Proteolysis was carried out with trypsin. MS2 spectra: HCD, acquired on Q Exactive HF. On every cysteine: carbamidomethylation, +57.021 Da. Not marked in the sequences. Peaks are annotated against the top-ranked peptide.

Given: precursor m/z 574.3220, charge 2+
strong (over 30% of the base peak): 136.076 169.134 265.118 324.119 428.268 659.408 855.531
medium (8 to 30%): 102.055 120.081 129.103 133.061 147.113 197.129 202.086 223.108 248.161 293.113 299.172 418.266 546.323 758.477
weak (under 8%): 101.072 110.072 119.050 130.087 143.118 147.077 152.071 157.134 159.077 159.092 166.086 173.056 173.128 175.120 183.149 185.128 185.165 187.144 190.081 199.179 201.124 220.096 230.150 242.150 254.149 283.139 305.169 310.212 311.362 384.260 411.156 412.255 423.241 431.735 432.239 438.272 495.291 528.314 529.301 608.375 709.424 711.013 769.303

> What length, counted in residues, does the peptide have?
10 residues.

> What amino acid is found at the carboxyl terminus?
It is lysine (K).

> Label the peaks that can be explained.
101.072: imm Q; 102.055: imm E; 129.103: y(1)-H2O; 130.087: y(1)-NH3; 136.076: imm Y; 147.113: y(1); 169.134: PV-CO internal; 197.129: PV internal; 230.150: y(2)-H2O; 242.150: IQ internal; 248.161: y(2); 265.118: a(2); 293.113: b(2); 299.172: IQG internal; 310.212: PVI internal; 412.255: IQGI internal; 418.266: y(4); 428.268: y(8) 2+; 438.272: PVIQ internal; 495.291: PVIQG internal; 528.314: y(5)-H2O; 529.301: y(5)-NH3; 546.323: y(5); 608.375: PVIQGI internal; 659.408: y(6); 758.477: y(7); 855.531: y(8)

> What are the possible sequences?
  YEPVIQGITK [0.99]

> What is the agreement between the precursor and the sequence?
The calculated m/z comes out at 574.3215, for an error of +0.8 ppm.

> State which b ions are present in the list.
b2.